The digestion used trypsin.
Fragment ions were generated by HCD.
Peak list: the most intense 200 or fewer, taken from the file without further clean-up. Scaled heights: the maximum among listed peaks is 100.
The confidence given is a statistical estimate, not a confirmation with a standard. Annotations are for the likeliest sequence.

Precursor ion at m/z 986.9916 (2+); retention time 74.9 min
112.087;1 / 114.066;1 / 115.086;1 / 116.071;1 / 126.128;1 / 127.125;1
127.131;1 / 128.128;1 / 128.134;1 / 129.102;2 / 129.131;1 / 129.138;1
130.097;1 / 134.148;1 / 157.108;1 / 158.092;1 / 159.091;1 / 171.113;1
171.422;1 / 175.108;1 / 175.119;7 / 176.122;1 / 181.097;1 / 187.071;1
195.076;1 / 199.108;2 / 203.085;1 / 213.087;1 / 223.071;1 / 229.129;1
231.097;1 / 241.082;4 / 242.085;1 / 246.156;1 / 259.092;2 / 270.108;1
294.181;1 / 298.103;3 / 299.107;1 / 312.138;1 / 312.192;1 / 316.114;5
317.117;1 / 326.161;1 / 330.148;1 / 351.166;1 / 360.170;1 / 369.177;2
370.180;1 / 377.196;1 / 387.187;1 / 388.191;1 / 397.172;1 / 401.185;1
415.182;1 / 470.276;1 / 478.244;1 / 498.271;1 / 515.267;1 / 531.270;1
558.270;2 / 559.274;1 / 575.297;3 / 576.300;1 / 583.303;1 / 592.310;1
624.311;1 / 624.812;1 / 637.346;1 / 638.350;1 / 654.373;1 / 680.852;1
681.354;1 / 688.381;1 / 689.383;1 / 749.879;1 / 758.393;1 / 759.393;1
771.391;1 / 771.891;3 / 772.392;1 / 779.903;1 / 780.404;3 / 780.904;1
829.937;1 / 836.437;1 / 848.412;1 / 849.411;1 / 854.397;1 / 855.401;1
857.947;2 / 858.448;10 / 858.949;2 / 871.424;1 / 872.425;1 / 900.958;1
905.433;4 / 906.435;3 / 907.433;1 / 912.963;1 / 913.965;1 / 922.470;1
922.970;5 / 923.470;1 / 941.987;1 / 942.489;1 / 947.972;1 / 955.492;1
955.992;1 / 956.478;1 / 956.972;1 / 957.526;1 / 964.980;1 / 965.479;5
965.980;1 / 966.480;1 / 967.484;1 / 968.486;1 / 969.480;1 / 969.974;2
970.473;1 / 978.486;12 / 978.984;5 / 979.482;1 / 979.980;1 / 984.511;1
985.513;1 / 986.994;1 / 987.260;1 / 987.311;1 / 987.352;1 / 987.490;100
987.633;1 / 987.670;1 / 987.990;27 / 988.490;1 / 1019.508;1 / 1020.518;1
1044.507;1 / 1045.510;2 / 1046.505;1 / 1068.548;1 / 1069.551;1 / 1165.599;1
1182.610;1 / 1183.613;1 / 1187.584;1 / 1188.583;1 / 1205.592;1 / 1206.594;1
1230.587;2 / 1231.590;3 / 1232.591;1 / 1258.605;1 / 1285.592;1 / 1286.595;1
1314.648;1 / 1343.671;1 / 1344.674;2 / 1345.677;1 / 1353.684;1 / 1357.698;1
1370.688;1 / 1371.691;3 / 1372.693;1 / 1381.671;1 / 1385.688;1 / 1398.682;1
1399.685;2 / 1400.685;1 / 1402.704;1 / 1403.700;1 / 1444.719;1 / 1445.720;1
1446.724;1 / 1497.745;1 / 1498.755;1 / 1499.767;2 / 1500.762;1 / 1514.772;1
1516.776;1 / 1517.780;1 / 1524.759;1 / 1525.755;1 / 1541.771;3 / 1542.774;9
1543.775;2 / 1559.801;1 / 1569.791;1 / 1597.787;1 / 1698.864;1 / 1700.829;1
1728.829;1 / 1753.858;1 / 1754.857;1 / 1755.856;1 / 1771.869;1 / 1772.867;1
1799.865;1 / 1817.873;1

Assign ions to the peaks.
175.12 = y1; 246.16 = y2; 377.20 = y3; 478.24 = y4; 575.30 = y5; 688.38 = y6; 848.41 = y7; 905.43 = y8; 531.27 = y9++; 624.31 = y10++; 680.85 = y11++; 779.90 = y13++; 857.95 = y15++; 922.47 = y16++; 259.09 = b2; 316.11 = b3; 415.18 = b4; 1068.55 = b9; 1285.59 = b11; 1398.68 = b12; 157.11 = y1-H2O; 158.09 = y1-NH3; 229.13 = y2-NH3; 360.17 = y3-NH3; 558.27 = y5-NH3; 1044.51 = y9-NH3; 1230.59 = y10-NH3; 1343.67 = y11-NH3; 1444.72 = y12-NH3; 1541.77 = y13-NH3; 771.39 = y13-NH3++; 241.08 = b2-H2O; 298.10 = b3-H2O; 397.17 = b4-H2O; 231.10 = a2; 387.19 = a4; 1370.69 = a12; 986.99 = p++; 294.18 = internal-PTL-H2O; 312.14 = internal-PTM-H2O; 312.19 = internal-PTL; 330.15 = internal-PTM; 401.19 = internal-PTMA; 498.27 = internal-PTLW; 654.37 = internal-PTLWR; 112.09 = immonium R-NH3; 159.09 = immonium W; 176.12 = y1 isotope; 242.09 = b2-H2O isotope; 299.11 = b3-H2O isotope; 317.12 = b3 isotope; 388.19 = a4 isotope; 559.27 = y5-NH3 isotope; 576.30 = y5 isotope; 689.38 = y6 isotope; 849.41 = y7 isotope; 906.44 = y8 isotope; 907.43 = y8 2nd isotope; 1045.51 = y9-NH3 isotope; 1046.51 = y9-NH3 2nd isotope; 1069.55 = b9 isotope

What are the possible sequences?
1. EEGVPTLWRGC(cam)IPTMAR [firm]

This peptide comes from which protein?
Mitochondrial 2-oxoglutarate/malate carrier protein (Slc25a11, Q9CR62, Mus musculus), residues 174 to 190.

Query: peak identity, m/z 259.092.
Peak at m/z 259.092, assigned b2: the first 2 residues (EE), charge 1+.

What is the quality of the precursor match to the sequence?
Theoretical m/z 986.9902; mass error +1.4 ppm.